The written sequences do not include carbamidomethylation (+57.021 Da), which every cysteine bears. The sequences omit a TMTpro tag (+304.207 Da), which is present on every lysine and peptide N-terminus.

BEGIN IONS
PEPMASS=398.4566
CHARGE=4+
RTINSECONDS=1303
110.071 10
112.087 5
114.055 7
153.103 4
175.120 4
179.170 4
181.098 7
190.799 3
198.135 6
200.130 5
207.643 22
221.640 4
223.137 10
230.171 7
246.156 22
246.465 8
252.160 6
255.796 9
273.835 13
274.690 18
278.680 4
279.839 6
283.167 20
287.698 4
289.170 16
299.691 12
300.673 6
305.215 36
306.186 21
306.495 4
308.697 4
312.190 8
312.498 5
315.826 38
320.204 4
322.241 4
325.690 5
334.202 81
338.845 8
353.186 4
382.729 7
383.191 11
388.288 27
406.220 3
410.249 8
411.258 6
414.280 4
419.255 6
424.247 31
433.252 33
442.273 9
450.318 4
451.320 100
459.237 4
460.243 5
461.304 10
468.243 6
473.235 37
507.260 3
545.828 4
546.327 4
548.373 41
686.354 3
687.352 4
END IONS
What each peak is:
y1	451.32
y2	548.37
y2^2	274.69
b1	442.27
b1^2	221.64
b2^2	299.69
b2^3	200.13
b3^2	383.19
b3^3	255.80
b3-98^2	334.20
b4-98^2	382.73
b5-98^2	473.24
a1	414.28
immonium H	110.07
immonium R-17	112.09
intact tag	305.22
Match: HRS[Phospho]PT[Phospho]PK, 0.99
PTMs: phosphorylation on S3 and phosphorylation on T5
Molecular formula: C51[13C]14H111N15[15N]4O22P2
Precursor error: -0.3 ppm
Explained intensity: 47%
Backbone bonds with an ion: 5 of 6
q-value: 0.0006
Protein match: Serine/arginine repetitive matrix protein 2 (SRRM2, Q9UQ35)
Protein positions: 229-235
Organism: Homo sapiens
Measured neutral mass: 1589.797 Da
Order not fixed by the main ion series: P4-T5

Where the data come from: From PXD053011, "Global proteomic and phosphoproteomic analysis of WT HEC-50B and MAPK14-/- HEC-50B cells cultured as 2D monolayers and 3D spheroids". organism=Homo sapiens. The sample: strain: HEC-50B; material: cells; time: 12 days culture; extract: phosphopeptides (Fe-NTA enrichment); mixed conditions: wild type and MAPK14 knockout, 2D monolayer and 3D spheroid; fraction: 3. Digestion of the proteins employed trypsin. MS/MS on Orbitrap Exploris 480, fragmentation by HCD.